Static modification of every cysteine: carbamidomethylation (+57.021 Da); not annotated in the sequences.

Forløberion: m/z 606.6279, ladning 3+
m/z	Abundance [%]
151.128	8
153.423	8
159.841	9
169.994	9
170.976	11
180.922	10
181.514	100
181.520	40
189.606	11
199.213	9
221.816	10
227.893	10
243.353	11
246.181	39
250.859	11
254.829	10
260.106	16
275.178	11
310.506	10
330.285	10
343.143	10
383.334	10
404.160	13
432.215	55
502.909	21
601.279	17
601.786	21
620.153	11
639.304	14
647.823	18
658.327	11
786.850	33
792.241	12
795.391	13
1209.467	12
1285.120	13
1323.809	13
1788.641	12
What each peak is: y2 at 246.18, y11++ at 601.79, y12++ at 658.33, b3 at 404.16, b14++ at 786.85
Putative peptide: DKCVICPAHGTAFDVK - fairly confident, 90%
Theoretical neutral mass: 1816.8600 Da; Precursor error: +1.0 ppm; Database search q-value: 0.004; Taxon: Chlamydomonas reinhardtii; Observed mass: 1816.862 Da

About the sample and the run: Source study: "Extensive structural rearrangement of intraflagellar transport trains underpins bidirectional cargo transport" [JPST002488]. The origin of the sample is Chlamydomonas reinhardtii. Sample conditions: strain: CC-4422 (dhc1b-3, mt+); genotype: dhc1b-3 temperature-sensitive dynein-2 heavy chain mutant; material: cilia; treatment: 34 °C for 10 hours, in situ DSSO cross-linking; medium: Tris-acetate-phosphate (TAP); extract: DSSO cross-linked peptides, size exclusion chromatography fraction; fraction: SEC C4. Cleaved with trypsin. Recorded on Orbitrap Eclipse.